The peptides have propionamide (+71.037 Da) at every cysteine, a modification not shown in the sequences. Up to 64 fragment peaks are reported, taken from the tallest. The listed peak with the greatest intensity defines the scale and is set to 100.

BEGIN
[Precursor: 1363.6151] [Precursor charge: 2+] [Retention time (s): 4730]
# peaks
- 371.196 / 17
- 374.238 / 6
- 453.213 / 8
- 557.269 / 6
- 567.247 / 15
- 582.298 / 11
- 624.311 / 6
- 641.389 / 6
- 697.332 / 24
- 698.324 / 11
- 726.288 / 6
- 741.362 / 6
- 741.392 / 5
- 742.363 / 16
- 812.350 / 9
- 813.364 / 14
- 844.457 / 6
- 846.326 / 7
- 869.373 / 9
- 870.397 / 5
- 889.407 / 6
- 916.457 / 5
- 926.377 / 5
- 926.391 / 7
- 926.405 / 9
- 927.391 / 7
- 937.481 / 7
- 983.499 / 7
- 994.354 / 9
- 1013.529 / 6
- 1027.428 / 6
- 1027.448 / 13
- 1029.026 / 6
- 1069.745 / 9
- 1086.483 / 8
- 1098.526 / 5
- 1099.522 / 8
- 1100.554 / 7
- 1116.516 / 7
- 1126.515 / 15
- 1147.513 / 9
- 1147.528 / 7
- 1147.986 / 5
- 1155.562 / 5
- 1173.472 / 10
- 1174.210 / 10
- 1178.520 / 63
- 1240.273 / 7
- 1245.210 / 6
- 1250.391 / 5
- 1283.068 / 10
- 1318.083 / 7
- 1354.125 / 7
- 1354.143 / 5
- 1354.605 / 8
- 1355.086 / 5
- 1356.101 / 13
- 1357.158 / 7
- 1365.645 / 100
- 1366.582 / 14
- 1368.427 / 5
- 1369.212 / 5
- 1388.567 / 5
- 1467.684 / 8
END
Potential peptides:
1. AAEVPSSVIEDCDNVVTGGDPFYDR (confidence 0.99)
PTMs: only the fixed ones
Error: -0.8 ppm
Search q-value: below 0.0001
Precursor neutral mass: 2725.216 Da
Residues the ladder does not order: A1-V4, P5-S6, S7-V8, I9-E10, C12-V15, P21-F22, Y23-R25
Peak identities:
ion	m/z
y3 +YDR	453.213
y5 +PF	697.332
y6 +D	812.350
y7 +G	869.373
y8 +G	926.405
y9 +T	1027.448
y10 +V	1126.515
y19++	1086.483
y21++ +PS	1178.520
b4	371.196
b8	741.392
b10 +IE	983.499
b11 +D	1098.526
b7-H2O	624.311
parent-H2O++	1354.605
parent-NH3++	1355.086

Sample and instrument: Origin (species): Homo sapiens. Peptides were generated by digestion with trypsin. Spectra from timsTOF Pro.